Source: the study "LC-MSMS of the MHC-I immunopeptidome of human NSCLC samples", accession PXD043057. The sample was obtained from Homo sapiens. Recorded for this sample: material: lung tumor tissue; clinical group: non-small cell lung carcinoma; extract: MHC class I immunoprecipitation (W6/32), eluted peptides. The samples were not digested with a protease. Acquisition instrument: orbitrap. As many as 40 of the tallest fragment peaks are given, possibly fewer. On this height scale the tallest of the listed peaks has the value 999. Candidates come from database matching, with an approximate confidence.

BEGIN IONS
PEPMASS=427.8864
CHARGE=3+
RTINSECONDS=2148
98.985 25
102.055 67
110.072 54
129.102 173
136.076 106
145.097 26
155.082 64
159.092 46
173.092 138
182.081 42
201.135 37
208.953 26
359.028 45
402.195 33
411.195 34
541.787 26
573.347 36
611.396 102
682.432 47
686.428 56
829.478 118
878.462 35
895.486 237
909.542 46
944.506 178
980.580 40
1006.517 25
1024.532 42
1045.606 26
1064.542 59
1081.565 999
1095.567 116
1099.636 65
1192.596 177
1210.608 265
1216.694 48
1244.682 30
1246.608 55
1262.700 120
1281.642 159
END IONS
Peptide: AEHDRIARQW, probability 0.90
Modifications: none; Chemical formula: C55H84N20O16; Theoretical neutral mass: 1280.6374 Da; Matched intensity: 56%; Bonds covered: 4 of 9; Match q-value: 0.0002; Protein match: Ubiquitin-conjugating enzyme E2 E3 (UBE2E3, Q969T4); Residues: 192-201; Order not shown by the fragments: R5-W10
Fragment assignments:
102.06: imm E
110.07: imm H
159.09: imm W
173.09: a2
829.48: y6
944.51: y7
1064.54: y8-NH3
1081.57: y8
1192.60: y9-H2O
1210.61: y9
1281.64: precursor